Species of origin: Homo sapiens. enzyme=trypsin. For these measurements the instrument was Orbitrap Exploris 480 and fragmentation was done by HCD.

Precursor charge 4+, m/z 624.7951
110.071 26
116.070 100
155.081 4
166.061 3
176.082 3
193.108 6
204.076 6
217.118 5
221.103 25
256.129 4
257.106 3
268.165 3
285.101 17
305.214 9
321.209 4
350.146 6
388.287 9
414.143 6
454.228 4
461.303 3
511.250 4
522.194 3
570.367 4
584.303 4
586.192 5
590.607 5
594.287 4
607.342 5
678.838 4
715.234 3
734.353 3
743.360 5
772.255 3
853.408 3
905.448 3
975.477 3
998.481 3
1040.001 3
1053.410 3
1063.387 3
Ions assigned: 116.070 is y1 | 217.118 is y2 | 285.101 is b2 | 414.143 is b3 | 586.192 is b5 | 715.234 is b6 | 772.255 is b7 | 1063.387 is b10 | 590.607 is b13^3 | 256.129 is y3-18 | 221.103 is b2-64 | 350.146 is b3-64 | 522.194 is b5-64 | 257.106 is a2 | 155.081 is GP internal | 268.165 is PGL internal | 454.228 is PGLGE internal | 511.250 is PGLGEG internal | 570.367 is HK[+304.2071] internal | 110.071 is immonium H | 305.214 is whole tag
Interpretation: M[+15.9949]HEGDEGPGHHHK[+304.2071]PGLGEGTP [85%]
Mods: oxidation on M1 and a TMTpro tag on K13 | Elemental formula: C99[13C]7H159N31[15N]2O35S | Calculated mass: 2495.1573 Da | Precursor error: -2.4 ppm | Share of listed intensity explained: 76% | Backbone bonds with an ion: 9 of 20 | Protein match: Protein S100-A9 (S100A9, P06702) | Observed mass: 2495.151 Da